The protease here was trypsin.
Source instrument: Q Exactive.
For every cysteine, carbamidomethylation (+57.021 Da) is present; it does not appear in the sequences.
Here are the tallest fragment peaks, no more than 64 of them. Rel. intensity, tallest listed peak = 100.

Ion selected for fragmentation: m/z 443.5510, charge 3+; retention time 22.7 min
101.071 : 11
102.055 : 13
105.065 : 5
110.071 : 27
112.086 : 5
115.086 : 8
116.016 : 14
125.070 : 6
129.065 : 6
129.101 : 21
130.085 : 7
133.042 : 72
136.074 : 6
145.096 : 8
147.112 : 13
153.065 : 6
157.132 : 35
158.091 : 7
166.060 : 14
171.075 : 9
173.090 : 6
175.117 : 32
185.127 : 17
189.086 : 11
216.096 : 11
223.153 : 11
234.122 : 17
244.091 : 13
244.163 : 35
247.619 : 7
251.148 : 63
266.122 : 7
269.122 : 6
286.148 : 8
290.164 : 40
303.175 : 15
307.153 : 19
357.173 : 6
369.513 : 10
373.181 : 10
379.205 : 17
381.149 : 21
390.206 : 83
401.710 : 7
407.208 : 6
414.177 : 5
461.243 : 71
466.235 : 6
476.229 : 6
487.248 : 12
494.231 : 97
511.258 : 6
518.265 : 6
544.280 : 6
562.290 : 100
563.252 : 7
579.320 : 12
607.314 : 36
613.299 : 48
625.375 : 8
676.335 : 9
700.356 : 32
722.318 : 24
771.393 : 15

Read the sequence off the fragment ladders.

The precursor, m/z 443.5510 with charge state 3+, has neutral mass 1327.631 Da.

Series: y; read from: C-terminus; start: water plus a proton (19.018):
y1 175.117: +156.099 = R
y2 303.175: +128.058 = Q
y3 390.206: +87.031 = S
y4 461.243: +71.037 = A
y5 562.290: +101.047 = T
y6 722.318: +160.028 = C(+57.02)
Delta (MH+ - last y): 606.32 = an unassigned stretch

b-ion series, N-terminus onward, starting at 1.007 (a proton):
b2 251.148: +250.141 = possibly H + L/I (order not shown)
b3 379.205: +128.057 = Q
b4 494.231: +115.026 = D
b5 607.314: +113.083 = L/I

Together the steps give [250.141 Da]QDLCTASQR, with each open stretch written as its mass. L is written for L/I.

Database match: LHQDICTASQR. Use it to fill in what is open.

- LH: calculated 250.143, observed 250.141
Calculated mass 1327.630 Da; observed 1327.631 Da.

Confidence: very high
Labelled peaks: 562.290 (y5) | 494.231 (b4) | 390.206 (y3) | 133.042 (Imm-C(cam)) | 461.243 (y4) | 251.148 (b2) | 607.314 (b5) | 175.117 (y1) | 110.071 (Imm-H) | 722.318 (y6) | 381.149 (int HQD) | 379.205 (b3) | 303.175 (y2) | 244.091 (int QD) | 579.320 (a5) | 101.071 (Imm-Q) | 216.096 (int SQ) | 223.153 (a2) | 373.181 (y3-NH3) | 145.096 (int TA-CO) | 286.148 (y2-NH3) | 247.619 (b4^2) | 158.091 (y1-NH3) | 266.122 (int HQ) | 544.280 (y5-H2O) | 357.173 (int QDI) | 466.235 (a4) | 173.090 (int TA) | 112.086 (Imm-R-NH3)